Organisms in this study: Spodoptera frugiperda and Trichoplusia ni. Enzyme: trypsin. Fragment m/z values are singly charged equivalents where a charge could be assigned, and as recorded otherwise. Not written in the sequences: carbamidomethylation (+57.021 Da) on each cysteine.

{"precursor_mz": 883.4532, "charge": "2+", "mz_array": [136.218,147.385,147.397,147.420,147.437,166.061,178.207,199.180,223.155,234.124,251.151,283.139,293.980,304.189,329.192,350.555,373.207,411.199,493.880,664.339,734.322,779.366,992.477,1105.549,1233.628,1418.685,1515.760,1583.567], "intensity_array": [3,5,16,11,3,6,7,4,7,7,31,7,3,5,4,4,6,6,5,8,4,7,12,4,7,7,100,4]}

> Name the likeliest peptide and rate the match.
LHPGQQLNVDFTSPGR
ID confidence: very high

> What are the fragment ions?
| m/z | ion |
|---|---|
| 1515.760 | y14 |
| 251.151 | b2 |
| 992.477 | y9 |
| 664.339 | y6 |
| 779.366 | y7 |
| 1233.628 | y11 |
| 223.155 | a2 |
| 283.139 | int PGQ |
| 1418.685 | y13 |
| 411.199 | int PGQQ |
| 1105.549 | y10 |
| 329.192 | y3 |

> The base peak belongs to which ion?
The signal at m/z 1515.760 corresponds to y14, namely the last 14 residues (PGQQLNVDFTSPGR), charge 1+.

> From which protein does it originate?
Charged multivesicular body protein 7 isoform X1 (LOC113492259, A0A7E5VB27, Trichoplusia ni), residues 519 to 534; it is shared, with other genes numbering 1.